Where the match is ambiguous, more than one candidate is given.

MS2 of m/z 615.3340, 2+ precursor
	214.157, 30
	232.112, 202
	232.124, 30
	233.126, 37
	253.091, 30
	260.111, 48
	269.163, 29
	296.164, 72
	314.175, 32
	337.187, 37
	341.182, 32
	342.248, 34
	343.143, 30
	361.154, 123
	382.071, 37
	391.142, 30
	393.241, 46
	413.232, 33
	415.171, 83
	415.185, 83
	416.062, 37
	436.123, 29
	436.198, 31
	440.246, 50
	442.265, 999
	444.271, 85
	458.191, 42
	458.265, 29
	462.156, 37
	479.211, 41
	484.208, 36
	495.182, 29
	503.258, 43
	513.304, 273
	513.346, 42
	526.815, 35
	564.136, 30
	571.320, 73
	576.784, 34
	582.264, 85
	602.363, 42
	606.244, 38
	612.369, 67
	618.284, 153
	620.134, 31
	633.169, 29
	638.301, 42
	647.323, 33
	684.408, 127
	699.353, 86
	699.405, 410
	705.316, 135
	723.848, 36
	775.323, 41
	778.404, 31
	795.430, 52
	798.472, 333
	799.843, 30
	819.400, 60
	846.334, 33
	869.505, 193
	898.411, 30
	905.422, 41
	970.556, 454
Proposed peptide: C[Carbamidomethyl]VTAVSVAPPTK (confidence 99%)
Chemical formula: C53H92N14O17S
Theoretical neutral mass: 1228.6486 Da
Bonds covered: 7 of 11
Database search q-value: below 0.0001
Source protein: Low-density lipoprotein receptor-like (ldlrb, A0A8D0DDB6)
Observed mass: 1228.653 Da
Residues whose order the peaks leave open: C1-V2, P9-K12
Peak identities: a2 232.112, b2 260.111, b3-H2O 343.143, b3 361.154, y4 442.265, y5 513.304, y6 612.369, b6 618.284, b7-H2O 699.353, y7 699.405, y8 798.472, y9 869.505, y10 970.556
Likely interfering peptide: KQISNLQQSISDAEQR, charge 3, m/z 615.65; its peaks: y4 503.258, b5 571.320, b6 684.408, y6 705.316

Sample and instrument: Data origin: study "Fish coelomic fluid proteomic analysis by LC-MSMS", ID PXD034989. Digested with trypsin. Instrument for these spectra: timsTOF Pro.